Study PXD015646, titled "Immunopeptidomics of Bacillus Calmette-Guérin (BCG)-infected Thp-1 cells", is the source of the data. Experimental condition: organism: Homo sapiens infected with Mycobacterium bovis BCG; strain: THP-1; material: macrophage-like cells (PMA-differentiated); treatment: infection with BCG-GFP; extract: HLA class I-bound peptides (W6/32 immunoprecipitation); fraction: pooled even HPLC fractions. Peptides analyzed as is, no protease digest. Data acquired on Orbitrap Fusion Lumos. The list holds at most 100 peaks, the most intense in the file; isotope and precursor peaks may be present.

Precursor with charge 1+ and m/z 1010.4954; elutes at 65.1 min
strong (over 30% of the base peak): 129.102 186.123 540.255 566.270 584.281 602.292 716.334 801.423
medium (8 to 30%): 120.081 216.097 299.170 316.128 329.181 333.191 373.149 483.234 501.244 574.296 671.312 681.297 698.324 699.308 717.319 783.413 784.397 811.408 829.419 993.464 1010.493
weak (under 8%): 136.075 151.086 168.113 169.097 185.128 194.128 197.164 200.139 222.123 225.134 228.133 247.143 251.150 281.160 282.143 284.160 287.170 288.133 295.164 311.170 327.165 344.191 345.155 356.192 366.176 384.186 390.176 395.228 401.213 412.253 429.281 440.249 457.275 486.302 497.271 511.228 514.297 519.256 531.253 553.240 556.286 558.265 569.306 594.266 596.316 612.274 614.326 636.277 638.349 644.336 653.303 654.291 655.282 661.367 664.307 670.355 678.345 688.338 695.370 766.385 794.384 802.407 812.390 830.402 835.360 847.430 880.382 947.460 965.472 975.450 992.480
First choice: (pyro)-QGFGKTNIY (prob. 99%)
Chemical formula: C47H67N11O14; Precursor mass error: +1.2 ppm; Backbone bonds with an ion: 6 of 8; Observed mass: 1009.488 Da
Interpreted peaks: Imm-F (120.081) | Imm-Y (136.075) | internal GKT (287.170) | a3 (288.133) | y2 (295.164) | internal TNI-H2O (311.170) | b3 (316.128) | internal TNI (329.181) | internal FGK (333.191) | internal KTN (344.191) | a4 (345.155) | b4 (373.149) | internal GKTN (401.213) | internal KTNI (457.275) | b5-H2O (483.234) | b5 (501.244) | a6 (574.296) | b6-H2O (584.281) | b6 (602.292) | y5 (638.349) | y6-NH3 (678.345) | a7 (688.338) | y6 (695.370) | b7-H2O (698.324) | b7-NH3 (699.308) | b7 (716.334) | a8 (801.423) | b8-H2O (811.408) | b8-NH3 (812.390) | b8 (829.419) | precursor-H2O (992.480) | precursor-NH3 (993.464) | precursor (1010.493)